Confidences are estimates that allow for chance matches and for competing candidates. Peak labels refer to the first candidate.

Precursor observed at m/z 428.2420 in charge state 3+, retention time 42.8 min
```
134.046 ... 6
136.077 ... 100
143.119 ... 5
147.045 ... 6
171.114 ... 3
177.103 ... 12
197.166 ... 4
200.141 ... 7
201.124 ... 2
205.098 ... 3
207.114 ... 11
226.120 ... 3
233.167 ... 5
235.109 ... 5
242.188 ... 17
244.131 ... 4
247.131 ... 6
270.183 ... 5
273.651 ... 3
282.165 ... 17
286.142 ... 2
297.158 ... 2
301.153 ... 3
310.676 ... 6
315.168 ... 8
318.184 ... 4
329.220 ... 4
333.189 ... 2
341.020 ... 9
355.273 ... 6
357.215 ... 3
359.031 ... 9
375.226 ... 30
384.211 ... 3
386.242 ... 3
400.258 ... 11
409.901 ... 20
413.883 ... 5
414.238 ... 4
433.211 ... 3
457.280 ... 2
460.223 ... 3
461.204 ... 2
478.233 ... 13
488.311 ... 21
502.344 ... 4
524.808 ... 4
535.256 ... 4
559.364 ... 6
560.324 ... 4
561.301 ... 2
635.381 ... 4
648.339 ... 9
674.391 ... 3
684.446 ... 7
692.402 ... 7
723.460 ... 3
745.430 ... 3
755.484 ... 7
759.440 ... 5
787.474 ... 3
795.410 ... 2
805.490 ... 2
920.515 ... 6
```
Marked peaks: 136.077: imm Y, 375.226: y3, 488.311: y4, 242.188: internal IK, 478.233: b4, 177.103: internal GF-28, 207.114: a2, 648.339: b6, 315.168: internal AKD, 200.141: internal AK, 692.402: y6, 247.131: y2, 355.273: internal IKL, 920.515: y8, 134.046: y1, 143.119: internal IG-28, 235.109: b2, 502.344: internal FIKL, 560.324: y10^2, 414.238: internal KDIG, 635.381: y5, 524.808: y9^2, 244.131: internal KD, 318.184: internal IGF, 433.211: internal DIGF, 205.098: internal GF, 171.114: internal IG, 674.391: y6-18, 460.223: b4-18, 357.215: y3-18, 787.474: y7-18, 805.490: y7, 795.410: b7, 461.204: b4-17, 286.142: internal DIG
Top candidate: YAKDIGFIKLD [0.99]
Molecular formula: C61H95N13O17; Explained intensity: 67%; From protein: Small ribosomal subunit protein uS14 (RPS29, P62273); Organism: Homo sapiens; Stretches of unproven order: none

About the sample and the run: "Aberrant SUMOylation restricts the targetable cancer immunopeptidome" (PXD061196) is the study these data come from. The sample originates from Homo sapiens. Cells lysed in 1% CHAPS; HLA-A/B/C complexes immunopurified with W6/32 antibody, peptides eluted with 1% TFA, C18 desalted; nano-LC-MS/MS data-dependent acquisition on Orbitrap, unspecific Byonic search with netMHCpan binding assignment. Recorded for this sample: strain: Karpas-1106P; material: cells (cell line); health: primary mediastinal large B-cell lymphoma; extract: HLA class-I bound peptides (W6/32 immunopurification). Proteolytic digestion was not part of the sample preparation. The mass spectrometer used was Q Exactive, with HCD as the fragmentation method.